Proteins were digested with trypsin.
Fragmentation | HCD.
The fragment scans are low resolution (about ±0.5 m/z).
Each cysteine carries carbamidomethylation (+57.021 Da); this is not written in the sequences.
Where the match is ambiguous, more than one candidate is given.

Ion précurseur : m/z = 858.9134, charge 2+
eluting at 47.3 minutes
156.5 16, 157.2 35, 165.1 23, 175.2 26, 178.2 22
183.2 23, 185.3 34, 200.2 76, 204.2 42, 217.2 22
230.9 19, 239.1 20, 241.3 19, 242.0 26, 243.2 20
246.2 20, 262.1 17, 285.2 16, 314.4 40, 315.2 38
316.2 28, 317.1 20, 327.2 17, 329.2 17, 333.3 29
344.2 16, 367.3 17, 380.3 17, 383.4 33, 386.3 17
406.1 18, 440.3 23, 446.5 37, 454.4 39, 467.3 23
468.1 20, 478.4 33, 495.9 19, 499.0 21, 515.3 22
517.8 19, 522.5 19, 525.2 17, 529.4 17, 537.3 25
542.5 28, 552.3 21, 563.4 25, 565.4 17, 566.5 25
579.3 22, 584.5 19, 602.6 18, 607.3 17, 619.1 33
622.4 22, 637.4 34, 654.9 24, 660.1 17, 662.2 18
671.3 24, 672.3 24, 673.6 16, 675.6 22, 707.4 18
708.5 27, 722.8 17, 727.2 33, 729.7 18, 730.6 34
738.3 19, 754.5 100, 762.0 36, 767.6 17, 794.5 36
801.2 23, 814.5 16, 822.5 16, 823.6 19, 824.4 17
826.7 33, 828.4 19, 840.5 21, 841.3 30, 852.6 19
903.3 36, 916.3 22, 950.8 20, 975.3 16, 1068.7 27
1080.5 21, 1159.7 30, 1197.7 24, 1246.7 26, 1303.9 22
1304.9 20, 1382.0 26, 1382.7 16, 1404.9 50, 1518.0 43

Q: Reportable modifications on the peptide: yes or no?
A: Nope.

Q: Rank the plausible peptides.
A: AQLTGSDQADFEAHVK (confidence 99%)

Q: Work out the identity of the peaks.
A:
- 246.2: y2+
- 383.4: y3+
- 454.4: y4+
- 730.6: y6+
- 1159.7: y10+
- 1303.9: y12+
- 1404.9: y13+
- 1518.0: y14+
- 823.6: y15++
- 200.2: b2+
- 565.4: y5-H2O+
- 566.5: y5-NH3+
- 183.2: b2-NH3+
- 285.2: a3+
- 1246.7: y11+ or b12-NH3+
- 1304.9: y12+ 13C

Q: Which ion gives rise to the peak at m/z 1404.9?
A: That peak, m/z 1404.9, is y13+: the last 13 residues (TGSDQADFEAHVK), charge 1+.

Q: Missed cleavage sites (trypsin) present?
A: None present.

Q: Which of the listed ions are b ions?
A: b2.

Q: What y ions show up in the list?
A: y2, y3, y4, y6, y10, y12, y13, y14 and y15.